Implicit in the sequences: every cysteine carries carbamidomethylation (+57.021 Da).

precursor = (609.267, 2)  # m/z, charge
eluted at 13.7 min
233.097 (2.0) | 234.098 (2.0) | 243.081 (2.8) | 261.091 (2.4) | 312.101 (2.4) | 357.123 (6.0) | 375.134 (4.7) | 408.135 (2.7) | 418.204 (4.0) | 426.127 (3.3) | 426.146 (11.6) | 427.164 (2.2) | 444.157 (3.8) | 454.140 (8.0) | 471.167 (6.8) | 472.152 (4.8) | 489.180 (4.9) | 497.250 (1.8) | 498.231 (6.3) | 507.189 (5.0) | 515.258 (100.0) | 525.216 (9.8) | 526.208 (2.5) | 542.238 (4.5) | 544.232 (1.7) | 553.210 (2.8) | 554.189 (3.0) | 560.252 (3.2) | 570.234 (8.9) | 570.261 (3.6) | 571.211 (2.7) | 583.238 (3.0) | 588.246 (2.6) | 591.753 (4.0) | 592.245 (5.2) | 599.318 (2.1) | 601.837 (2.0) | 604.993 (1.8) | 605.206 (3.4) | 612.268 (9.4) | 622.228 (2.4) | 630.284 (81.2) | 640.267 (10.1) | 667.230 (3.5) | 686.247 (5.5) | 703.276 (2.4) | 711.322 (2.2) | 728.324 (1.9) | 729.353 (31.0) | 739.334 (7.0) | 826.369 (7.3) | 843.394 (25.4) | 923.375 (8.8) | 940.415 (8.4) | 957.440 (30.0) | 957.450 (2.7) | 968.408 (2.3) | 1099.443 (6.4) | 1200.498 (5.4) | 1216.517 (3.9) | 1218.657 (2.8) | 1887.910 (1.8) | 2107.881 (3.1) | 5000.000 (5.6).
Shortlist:
  EMNNVDPNER, 0.99
Modifications: none
Share of listed intensity explained: 69%
Precursor neutral mass: 1216.519 Da
Residues the ladder does not order: E1-M2, N8-R10
Marked peaks:
418.204  y_3
515.258  y_4
630.284  y_5
729.353  y_6
843.394  y_7
957.440  y_8
261.091  b_2
375.134  b_3
489.180  b_4
588.246  b_5
703.276  b_6
497.250  y_4-H2O
498.231  y_4-NH3
612.268  y_5-H2O
826.369  y_7-NH3
940.415  y_8-NH3
243.081  b_2-H2O
357.123  b_3-H2O
471.167  b_4-H2O
472.152  b_4-NH3
570.234  b_5-H2O
686.247  b_6-NH3
233.097  a_2
560.252  a_5

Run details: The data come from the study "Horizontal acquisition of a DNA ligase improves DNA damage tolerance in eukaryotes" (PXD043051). The sample derives from Adineta vaga. Recorded for this sample: material: whole animal soluble protein extract. enzyme=trypsin. The mass spectrometer used for acquisition was timsTOF Pro.